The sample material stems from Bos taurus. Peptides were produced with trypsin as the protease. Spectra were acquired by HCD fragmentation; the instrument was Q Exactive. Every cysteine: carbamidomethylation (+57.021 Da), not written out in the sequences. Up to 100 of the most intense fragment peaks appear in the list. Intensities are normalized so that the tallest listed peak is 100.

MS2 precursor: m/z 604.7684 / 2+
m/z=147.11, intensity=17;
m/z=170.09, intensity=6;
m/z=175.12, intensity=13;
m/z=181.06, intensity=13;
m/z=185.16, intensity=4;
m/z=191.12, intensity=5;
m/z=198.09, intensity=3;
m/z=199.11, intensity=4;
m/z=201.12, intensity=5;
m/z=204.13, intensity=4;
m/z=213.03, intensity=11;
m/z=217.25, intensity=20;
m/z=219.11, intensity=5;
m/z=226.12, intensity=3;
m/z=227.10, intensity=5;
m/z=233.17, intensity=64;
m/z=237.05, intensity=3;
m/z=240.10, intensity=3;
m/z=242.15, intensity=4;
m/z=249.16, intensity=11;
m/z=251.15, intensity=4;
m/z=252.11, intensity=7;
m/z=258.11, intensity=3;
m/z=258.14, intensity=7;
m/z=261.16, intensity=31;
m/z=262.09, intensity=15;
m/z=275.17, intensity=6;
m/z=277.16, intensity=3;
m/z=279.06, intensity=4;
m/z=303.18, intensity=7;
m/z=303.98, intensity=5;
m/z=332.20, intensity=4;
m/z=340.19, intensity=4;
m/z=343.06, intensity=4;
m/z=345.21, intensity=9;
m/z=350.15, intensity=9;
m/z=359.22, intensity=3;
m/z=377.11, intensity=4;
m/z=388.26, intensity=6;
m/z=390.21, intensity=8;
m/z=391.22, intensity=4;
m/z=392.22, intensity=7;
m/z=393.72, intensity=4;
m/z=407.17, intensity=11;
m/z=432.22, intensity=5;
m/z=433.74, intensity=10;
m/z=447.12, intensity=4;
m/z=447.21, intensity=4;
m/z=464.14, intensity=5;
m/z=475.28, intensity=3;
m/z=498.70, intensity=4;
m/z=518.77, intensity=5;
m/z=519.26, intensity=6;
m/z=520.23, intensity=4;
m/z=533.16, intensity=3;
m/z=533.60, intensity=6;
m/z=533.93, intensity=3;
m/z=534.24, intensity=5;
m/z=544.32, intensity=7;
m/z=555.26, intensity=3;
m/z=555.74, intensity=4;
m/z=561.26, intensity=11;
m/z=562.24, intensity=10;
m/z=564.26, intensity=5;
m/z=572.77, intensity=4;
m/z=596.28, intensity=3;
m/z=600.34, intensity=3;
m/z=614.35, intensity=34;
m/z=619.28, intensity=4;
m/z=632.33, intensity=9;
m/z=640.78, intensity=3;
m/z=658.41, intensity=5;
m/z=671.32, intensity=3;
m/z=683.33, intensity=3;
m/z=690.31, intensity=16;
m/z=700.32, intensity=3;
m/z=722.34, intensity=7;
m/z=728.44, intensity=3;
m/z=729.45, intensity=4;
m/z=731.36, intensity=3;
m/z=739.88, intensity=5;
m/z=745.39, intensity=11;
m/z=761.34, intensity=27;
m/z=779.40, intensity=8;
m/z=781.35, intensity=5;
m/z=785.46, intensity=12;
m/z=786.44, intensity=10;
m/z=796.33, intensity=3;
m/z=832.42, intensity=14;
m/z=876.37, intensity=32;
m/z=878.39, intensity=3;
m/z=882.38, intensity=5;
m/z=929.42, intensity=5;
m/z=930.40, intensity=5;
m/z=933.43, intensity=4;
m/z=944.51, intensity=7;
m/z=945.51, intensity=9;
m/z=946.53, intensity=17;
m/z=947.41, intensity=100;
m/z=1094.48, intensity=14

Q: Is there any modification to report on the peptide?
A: Yes, this peptide carries oxidation on M2.

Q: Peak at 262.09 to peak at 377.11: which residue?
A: The gap is 115.02, which matches aspartate (D), residue mass 115.03.

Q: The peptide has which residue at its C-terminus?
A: Lysine, symbol K.

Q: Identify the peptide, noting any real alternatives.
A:
  NM[Oxidation]DSMPELQK [0.99]

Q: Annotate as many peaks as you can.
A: 614.35 y5, 147.11 y1, 262.09 b2, 832.42 y7, 1094.48 y9, 745.39 y6, 258.14 y2-17, 388.26 y3, 275.17 y2, 464.14 b4, 447.12 b4-17, 572.77 prec-64^2, 377.11 b3, 198.09 b2-64
Likely also present: ANDQFLESQR, 2+, precursor 604.29. Ions: 175.12 y1, 303.18 y2, 390.21 y3, 519.26 y4, 632.33 y5, 779.40 y6